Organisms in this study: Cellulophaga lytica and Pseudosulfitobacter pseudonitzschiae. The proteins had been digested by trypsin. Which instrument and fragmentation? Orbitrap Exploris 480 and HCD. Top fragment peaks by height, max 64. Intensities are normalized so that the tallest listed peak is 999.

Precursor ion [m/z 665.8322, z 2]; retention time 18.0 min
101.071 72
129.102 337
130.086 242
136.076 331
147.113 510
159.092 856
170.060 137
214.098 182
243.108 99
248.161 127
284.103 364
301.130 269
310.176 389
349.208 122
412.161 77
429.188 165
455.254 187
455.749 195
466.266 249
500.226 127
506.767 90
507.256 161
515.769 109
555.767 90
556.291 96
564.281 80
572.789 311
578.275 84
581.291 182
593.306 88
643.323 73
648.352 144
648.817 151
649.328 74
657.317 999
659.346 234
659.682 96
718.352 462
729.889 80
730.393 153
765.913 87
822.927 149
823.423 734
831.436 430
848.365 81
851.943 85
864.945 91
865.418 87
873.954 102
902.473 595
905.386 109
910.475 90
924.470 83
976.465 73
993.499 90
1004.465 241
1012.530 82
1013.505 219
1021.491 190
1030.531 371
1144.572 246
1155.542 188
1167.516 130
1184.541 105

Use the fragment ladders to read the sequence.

Given a precursor m/z of 665.8322 and a charge of 2+, the neutral mass equals 1329.650 Da.

y ladder, read from the C-terminal end, beginning with water plus a proton (19.018):
y1 147.113: +128.095 = K
y2 310.176: +163.063 = Y
y? 466.266: +156.090 = maybe R, or G + V; order not shown
y? 581.291: +115.025 = D
y? 718.352: +137.061 = H
y? 831.436: +113.084 = L/I
y? 902.473: +71.037 = A
y? 1030.531: +128.058 = Q
y? 1144.572: +114.041 = N
Taking the last y ion from MH+ leaves 186.09 = W

Series: b; read from: N-terminus; start: a proton (1.007):
b2 301.130: +300.123 = maybe H + Y, or N + W; order not shown
b3 429.188: +128.058 = Q
b4 500.226: +71.038 = A
b? 1021.491: +521.265 = a gap (residues unknown)
b? 1184.541: +163.050 = Y
Subtract the last b ion from the whole peptide (MH+, less water): 128.11 = K

These singly charged ions give only part of the sequence: WNQALHD[156.090 Da]YK. Mass does not tell L from I, so L stands for either.

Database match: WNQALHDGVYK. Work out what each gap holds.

GV accounts for the 156.090 gap (calc. 156.090).
Its calculated mass is 1329.647 Da, and the precursor gives 1329.650.

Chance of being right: 99%
Fragment ions:
m/z 101.071: imm(Q)
m/z 129.102: y_1-H2O
m/z 130.086: y_1-NH3
m/z 136.076: imm(Y)
m/z 147.113: y_1
m/z 159.092: imm(W)
m/z 243.108: int. NQ
m/z 284.103: b_2-NH3
m/z 301.130: b_2
m/z 310.176: y_2
m/z 412.161: b_3-NH3
m/z 429.188: b_3
m/z 466.266: y_4
m/z 500.226: b_4
m/z 506.767: y_9-H2O++
m/z 507.256: y_9-NH3++
m/z 515.769: y_9++
m/z 564.281: y_10-NH3++
m/z 572.789: y_10++
m/z 581.291: y_5
m/z 657.317: precursor-NH3++
m/z 718.352: y_6
m/z 831.436: y_7
m/z 848.365: b_7-NH3
m/z 902.473: y_8
m/z 905.386: b_8-NH3
m/z 1004.465: b_9-NH3
m/z 1012.530: y_9-H2O
m/z 1013.505: y_9-NH3
m/z 1021.491: b_9
m/z 1030.531: y_9
m/z 1144.572: y_10
m/z 1167.516: b_10-NH3
m/z 1184.541: b_10